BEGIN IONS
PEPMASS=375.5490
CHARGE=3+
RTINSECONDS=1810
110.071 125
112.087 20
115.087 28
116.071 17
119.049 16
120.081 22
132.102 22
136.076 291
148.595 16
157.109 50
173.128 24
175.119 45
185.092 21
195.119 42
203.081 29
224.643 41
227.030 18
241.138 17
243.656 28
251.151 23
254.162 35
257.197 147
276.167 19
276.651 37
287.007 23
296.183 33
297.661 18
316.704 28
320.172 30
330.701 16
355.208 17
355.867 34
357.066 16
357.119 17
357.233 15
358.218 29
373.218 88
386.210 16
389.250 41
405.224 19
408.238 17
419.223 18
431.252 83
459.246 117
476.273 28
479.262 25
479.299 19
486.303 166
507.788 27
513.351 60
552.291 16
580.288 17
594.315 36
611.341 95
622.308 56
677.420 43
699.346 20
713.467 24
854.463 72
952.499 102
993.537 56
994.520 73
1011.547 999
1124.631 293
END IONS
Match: RRYYPTRL (99%)
Elemental formula: C51H81N17O12
Explained intensity: 32%
Cleavages seen: 6 of 7
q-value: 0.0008
Species: Homo sapiens
Neutral mass: 1123.625 Da
Ion assignments: 112.087 imm(R-NH3) | 132.102 y1 | 136.076 imm(Y) | 148.595 b2-NH3^2 | 157.109 b2^2 | 243.656 y4^2 | 296.183 b2-NH3 | 320.172 b4^2 | 355.208 int PTR | 389.250 y3 | 419.223 b6^2 | 459.246 b3-NH3 | 476.273 b3 | 486.303 y4 | 580.288 int RYYP | 622.308 b4-NH3 | 993.537 b7 | 1124.631 parent

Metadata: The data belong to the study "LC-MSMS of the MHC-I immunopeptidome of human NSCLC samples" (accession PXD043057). Material from Homo sapiens was analysed. Recorded for this sample: material: lung tumor tissue; clinical group: non-small cell lung carcinoma; extract: MHC class I immunoprecipitation (W6/32), eluted peptides. No protease digestion was performed before the peptides were measured. Acquisition instrument: orbitrap.